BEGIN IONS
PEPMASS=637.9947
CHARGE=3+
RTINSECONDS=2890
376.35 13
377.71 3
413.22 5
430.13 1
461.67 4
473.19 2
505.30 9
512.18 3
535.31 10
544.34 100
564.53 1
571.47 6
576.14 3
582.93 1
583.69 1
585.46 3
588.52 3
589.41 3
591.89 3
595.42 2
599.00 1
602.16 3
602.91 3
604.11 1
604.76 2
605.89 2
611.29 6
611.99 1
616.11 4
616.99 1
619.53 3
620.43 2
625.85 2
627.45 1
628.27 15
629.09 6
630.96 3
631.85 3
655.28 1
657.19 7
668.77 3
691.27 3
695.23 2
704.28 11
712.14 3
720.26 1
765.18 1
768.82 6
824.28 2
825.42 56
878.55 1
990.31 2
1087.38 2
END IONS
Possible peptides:
* [+229.1629]-NEPSPAPPDSDAEK[+229.1629] (prob. 99%)
Elemental formula: C76[13C]8H132N18[15N]2O30
Calculated monoisotopic mass: 1910.9627 Da
Precursor error: -0.2 ppm
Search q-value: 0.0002
Source protein: Nonsense-mediated mRNA decay factor SMG8 (Smg8, Q8VE18)
Position in protein: 665-678
Protein's organism: Mus musculus
Peak annotations: y_1 (376.35), y_2 (505.30), y_4 (691.27), y_8 (1087.38), y_8(2+) (544.34), y_10(2+) (628.27), b_4 (657.19), b_6 (825.42), b_10(2+) (611.29), b_11(2+) (668.77), b_12(2+) (704.28), b_13(2+) (768.82), y_8-18(2+) (535.31)

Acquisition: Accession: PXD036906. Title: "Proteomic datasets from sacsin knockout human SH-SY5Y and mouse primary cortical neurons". The sample was obtained from Mus musculus. The enzyme used for digestion was trypsin. Method used for fragmentation: CID. MS2 resolution: low (0.5 m/z tolerance).